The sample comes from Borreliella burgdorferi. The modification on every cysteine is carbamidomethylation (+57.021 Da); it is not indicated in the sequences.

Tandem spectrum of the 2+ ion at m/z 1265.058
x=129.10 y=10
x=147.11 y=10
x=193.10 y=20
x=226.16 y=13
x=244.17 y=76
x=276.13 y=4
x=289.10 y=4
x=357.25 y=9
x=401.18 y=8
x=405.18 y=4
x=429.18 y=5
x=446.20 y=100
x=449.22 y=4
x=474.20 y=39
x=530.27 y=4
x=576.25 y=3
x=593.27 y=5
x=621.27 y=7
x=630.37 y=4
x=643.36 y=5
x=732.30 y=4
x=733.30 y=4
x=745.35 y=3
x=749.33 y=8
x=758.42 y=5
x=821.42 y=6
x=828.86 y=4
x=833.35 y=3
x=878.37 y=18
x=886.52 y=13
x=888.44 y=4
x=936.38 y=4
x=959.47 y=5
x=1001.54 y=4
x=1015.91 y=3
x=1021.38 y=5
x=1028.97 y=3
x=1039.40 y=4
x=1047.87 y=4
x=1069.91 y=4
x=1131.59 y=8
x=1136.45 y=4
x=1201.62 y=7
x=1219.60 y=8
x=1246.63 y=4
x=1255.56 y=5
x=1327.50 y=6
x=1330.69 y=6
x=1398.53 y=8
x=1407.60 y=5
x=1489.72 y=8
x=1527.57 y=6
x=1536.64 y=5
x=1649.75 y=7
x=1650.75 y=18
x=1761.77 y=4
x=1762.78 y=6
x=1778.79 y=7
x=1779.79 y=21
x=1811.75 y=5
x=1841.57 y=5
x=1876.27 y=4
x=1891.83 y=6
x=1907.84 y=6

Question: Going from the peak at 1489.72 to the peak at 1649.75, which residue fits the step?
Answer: Between the peaks lies a gap of 160.03, matching cysteine (C) with carbamidomethylation, for which the residue mass is 160.03.

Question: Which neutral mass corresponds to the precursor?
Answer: Applying (m/z − 1.00728) × 2 yields 2528.101 Da.

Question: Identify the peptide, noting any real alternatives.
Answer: [Acetyl]-YNGVFQECCQAEDKGACLLPK
Confidence in the match: probable
Other candidates: none

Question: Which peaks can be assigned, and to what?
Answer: 129.10 = y1-H2O; 147.11 = y1; 226.16 = y2-H2O; 244.17 = y2; 289.10 = GAC internal; 357.25 = y3; 405.18 = FQE internal; 630.37 = y5; 745.35 = y13++; 758.42 = y7; 886.52 = y8; 1001.54 = y9; 1201.62 = y11; 1489.72 = y13; 1649.75 = y14; 1761.77 = y15-NH3; 1762.78 = y15-NH3 13C; 1778.79 = y15

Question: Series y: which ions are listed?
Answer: y1, y2, y3, y5, y7, y8, y9, y11, y13, y14 and y15.

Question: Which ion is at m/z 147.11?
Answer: m/z 147.11 is labelled y1, which refers to the last residue (K), charge 1+.